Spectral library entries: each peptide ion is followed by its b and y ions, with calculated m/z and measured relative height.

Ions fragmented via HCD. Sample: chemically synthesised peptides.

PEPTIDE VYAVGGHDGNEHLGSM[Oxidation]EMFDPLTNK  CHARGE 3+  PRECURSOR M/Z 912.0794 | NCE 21
147.11; 8 = y1
261.16; 13 = y2
263.14; 17 = b2
334.18; 34 = b3
362.20; 11 = y3
433.24; 15 = b4
572.34; 96 = y5
618.77; 32 = b12++
675.32; 42 = b13++
684.35; 8 = b7
703.83; 19 = b14++
747.34; 13 = b15++
749.85; 15 = y13++
799.37; 15 = b8
818.38; 8 = y14++
834.44; 8 = y7
856.39; 9 = b9
950.90; 13 = b18++
970.44; 8 = b10
1025.95; 13 = y18++
1081.95; 100 = b20++
1122.99; 15 = y20++
1151.50; 62 = y21++
1187.02; 21 = b22++
1201.03; 15 = y22++
1236.55; 30 = y23++
1237.54; 21 = b23++
1328.59; 8 = y11
1385.61; 26 = y12

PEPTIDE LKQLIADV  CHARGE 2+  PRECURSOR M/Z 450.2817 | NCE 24
118.09; 61 = y1
233.11; 100 = y2
242.19; 23 = b2
298.71; 3 = b5++
304.15; 39 = y3
334.23; 2 = b6++
370.24; 14 = b3
391.74; 46 = b7++
417.23; 21 = y4
483.33; 42 = b4
530.32; 3 = y5
596.41; 67 = b5
658.38; 13 = y6
667.45; 54 = b6
782.48; 84 = b7
786.47; 23 = y7

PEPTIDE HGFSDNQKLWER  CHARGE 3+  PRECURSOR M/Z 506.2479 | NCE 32
175.12; 24 = y1
195.09; 21 = b2
304.16; 12 = y2
329.63; 4 = b6++
342.16; 10 = b3
366.21; 6 = y5++
429.19; 8 = b4
487.26; 10 = y7++
490.24; 70 = y3
514.25; 8 = b9++
544.22; 32 = b5
544.78; 4 = y8++
588.29; 10 = y9++
603.32; 100 = y4
658.26; 20 = b6
661.83; 9 = y10++
671.81; 1 = b11++
690.34; 29 = y11++
731.42; 35 = y5
786.32; 16 = b7
859.48; 3 = y6
914.41; 3 = b8
973.52; 2 = y7
1088.55; 2 = y8
1175.58; 4 = y9

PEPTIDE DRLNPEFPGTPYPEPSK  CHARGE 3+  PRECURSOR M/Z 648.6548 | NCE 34
147.11; 9 = y1
234.14; 4 = y2
250.13; 1 = b4++
272.14; 2 = b2
279.15; 2 = y5++
298.66; 4 = b5++
331.20; 53 = y3
360.68; 1 = y6++
363.18; 4 = b6++
385.22; 2 = b3
409.21; 9 = y7++
436.72; 3 = b7++
459.73; 1 = y8++
460.24; 3 = y4
485.24; 1 = b8++
499.26; 59 = b4
536.77; 5 = y10++
557.29; 64 = y5
596.32; 2 = b5
720.36; 12 = y6
725.36; 100 = b6
817.41; 46 = y7
872.43; 53 = b7
918.46; 4 = y8
975.48; 8 = y9
1026.50; 7 = b9
1072.53; 20 = y10
1127.55; 4 = b10
1219.60; 3 = y11

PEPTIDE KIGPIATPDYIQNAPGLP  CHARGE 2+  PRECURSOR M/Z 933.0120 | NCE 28
116.07; 11 = y1
229.15; 9 = y2
242.19; 2 = b2
286.18; 3 = y3
299.21; 2 = b3
383.23; 100 = y4
454.27; 8 = y5
509.34; 7 = b5
528.79; 3 = b10++
580.38; 13 = b6
585.33; 5 = b11++
649.36; 7 = b12++
681.43; 28 = b7
696.37; 2 = y7
706.38; 20 = b13++
741.90; 73 = b14++
790.43; 3 = b15++
818.94; 8 = b16++
875.48; 18 = b17++
893.51; 8 = b9
1056.57; 14 = b10
1169.66; 25 = b11
1184.59; 2 = y11
1297.72; 10 = b12
1411.76; 7 = b13
1482.80; 30 = b14

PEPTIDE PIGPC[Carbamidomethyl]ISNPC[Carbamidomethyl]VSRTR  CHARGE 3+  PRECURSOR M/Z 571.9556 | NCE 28
211.14; 9 = b2
268.17; 4 = b3
438.23; 1 = y7++
538.77; 7 = y9++
595.31; 5 = y10++
675.32; 6 = y11++
723.85; 17 = y12++
752.36; 100 = y13++
808.90; 12 = y14++

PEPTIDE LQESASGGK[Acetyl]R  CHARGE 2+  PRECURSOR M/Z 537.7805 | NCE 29
175.12; 4 = y1
242.15; 53 = b2
371.19; 11 = b3
402.25; 3 = y3
458.22; 2 = b4
459.27; 17 = y4
481.24; 7 = y9++
529.26; 13 = b5
546.30; 44 = y5
617.34; 20 = y6
704.37; 42 = y7
833.41; 100 = y8
961.47; 4 = y9

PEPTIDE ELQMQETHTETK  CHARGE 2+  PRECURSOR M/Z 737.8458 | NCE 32
147.11; 36 = y1
248.16; 90 = y2
371.19; 42 = b3
377.20; 21 = y3
478.25; 63 = y4
552.75; 20 = y9++
615.31; 37 = y5
616.78; 21 = y10++
716.36; 57 = y6
845.40; 71 = y7
973.46; 73 = y8
1104.50; 100 = y9
1232.56; 34 = y10

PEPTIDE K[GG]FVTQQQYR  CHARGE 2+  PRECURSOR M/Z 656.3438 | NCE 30
175.12; 10 = y1
338.18; 7 = y2
390.21; 19 = b2
466.24; 11 = y3
489.28; 31 = b3
590.33; 6 = b4
594.30; 18 = y4
718.39; 3 = b5
722.36; 19 = y5
823.41; 82 = y6
922.47; 100 = y7
1069.54; 37 = y8